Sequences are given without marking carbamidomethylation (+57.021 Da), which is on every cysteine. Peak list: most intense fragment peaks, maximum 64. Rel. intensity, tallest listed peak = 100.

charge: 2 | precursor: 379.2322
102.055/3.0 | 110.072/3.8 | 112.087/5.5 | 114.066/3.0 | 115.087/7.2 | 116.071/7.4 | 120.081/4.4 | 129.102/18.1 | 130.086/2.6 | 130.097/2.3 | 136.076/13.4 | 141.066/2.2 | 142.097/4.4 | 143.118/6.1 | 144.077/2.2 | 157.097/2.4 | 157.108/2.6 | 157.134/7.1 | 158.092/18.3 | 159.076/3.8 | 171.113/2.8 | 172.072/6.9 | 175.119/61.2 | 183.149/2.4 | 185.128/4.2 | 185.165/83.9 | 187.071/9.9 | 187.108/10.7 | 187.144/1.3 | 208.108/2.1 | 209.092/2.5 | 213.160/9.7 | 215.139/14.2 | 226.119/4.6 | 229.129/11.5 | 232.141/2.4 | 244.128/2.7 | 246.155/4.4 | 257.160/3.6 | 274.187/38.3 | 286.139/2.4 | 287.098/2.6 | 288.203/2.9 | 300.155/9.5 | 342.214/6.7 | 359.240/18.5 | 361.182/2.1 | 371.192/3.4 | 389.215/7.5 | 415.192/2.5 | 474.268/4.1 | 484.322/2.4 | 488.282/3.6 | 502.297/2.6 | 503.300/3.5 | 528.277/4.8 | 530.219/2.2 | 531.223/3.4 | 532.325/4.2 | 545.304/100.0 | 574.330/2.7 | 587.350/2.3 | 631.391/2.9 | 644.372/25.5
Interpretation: LVGELAR [confident, 99%]
Calculated monoisotopic mass: 756.4494 Da | Error: +0.6 ppm | Explained intensity: 68% | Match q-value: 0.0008
Labelled peaks:
102.055/3.0 [immonium E] | 110.072/3.8 [?] | 112.087/5.5 [immonium R-NH3] | 114.066/3.0 [?] | 115.087/7.2 [?] | 116.071/7.4 [?] | 120.081/4.4 [?] | 129.102/18.1 [int VG-CO] | 130.086/2.6 [?] | 130.097/2.3 [?] | 136.076/13.4 [?] | 141.066/2.2 [?] | 142.097/4.4 [?] | 143.118/6.1 [?] | 144.077/2.2 [?] | 157.097/2.4 [int VG] | 157.108/2.6 [y1-H2O] | 157.134/7.1 [int LA-CO] | 158.092/18.3 [y1-NH3] | 159.076/3.8 [int GE-CO] | 171.113/2.8 [?] | 172.072/6.9 [?] | 175.119/61.2 [y1] | 183.149/2.4 [?] | 185.128/4.2 [int LA] | 185.165/83.9 [a2] | 187.071/9.9 [int GE] | 187.108/10.7 [?] | 187.144/1.3 [?] | 208.108/2.1 [?] | 209.092/2.5 [?] | 213.160/9.7 [b2] | 215.139/14.2 [?] | 226.119/4.6 [?] | 229.129/11.5 [y2-NH3] | 232.141/2.4 [?] | 244.128/2.7 [?] | 246.155/4.4 [y2] | 257.160/3.6 [?] | 274.187/38.3 [?] | 286.139/2.4 [int VGE] | 287.098/2.6 [?] | 288.203/2.9 [?] | 300.155/9.5 [int GEL] | 342.214/6.7 [y3-NH3] | 359.240/18.5 [y3] | 361.182/2.1 [?] | 371.192/3.4 [int GELA] | 389.215/7.5 [?] | 415.192/2.5 [?] | 474.268/4.1 [?] | 484.322/2.4 [?] | 488.282/3.6 [y4] | 502.297/2.6 [?] | 503.300/3.5 [?] | 528.277/4.8 [y5-NH3] | 530.219/2.2 [?] | 531.223/3.4 [?] | 532.325/4.2 [?] | 545.304/100.0 [y5] | 574.330/2.7 [?] | 587.350/2.3 [?] | 631.391/2.9 [?] | 644.372/25.5 [y6]

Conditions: The sample comes from Synechococcus elongatus PCC 7942 = FACHB-805. The sample: strain: PCC 7942; material: isolated thylakoid membranes; genotype: wild type; medium: BG11; treatment: growth light (40 µmol photons m-2 s-1); time: 14 days. The peptides result from digestion with trypsin. Instrument | Q Exactive.